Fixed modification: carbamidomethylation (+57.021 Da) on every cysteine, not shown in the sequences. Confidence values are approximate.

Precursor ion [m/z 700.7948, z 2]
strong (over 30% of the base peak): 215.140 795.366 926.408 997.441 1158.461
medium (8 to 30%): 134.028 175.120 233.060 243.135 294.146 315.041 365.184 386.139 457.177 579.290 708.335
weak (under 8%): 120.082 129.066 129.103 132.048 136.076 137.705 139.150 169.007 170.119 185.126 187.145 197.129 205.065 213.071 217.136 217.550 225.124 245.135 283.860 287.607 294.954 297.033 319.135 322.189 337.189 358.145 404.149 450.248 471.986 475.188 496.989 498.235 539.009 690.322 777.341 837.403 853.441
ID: ELCAMSEEQFR with an M+1 precursor 90%
Modified residues: only the fixed ones | Theoretical neutral mass: 1398.5908 Da | Explained intensity: 56% | Bond coverage: 9 of 10 | Observed mass: 1399.575 Da (M+1 peak) | Residues the ladder does not order: E1-L2
Fragment annotation: y6 (795.37), y7 (926.41), a2 (215.14), y8 (997.44), y5 (708.34), y4 (579.29), b2 (243.14), y1 (175.12), y3 (450.25), b2-H2O (225.12), y2 (322.19), y5-H2O (690.32), imm. F (120.08)

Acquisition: The sample analysed here came from Homo sapiens. Digestion: trypsin. Fragmentation method: HCD.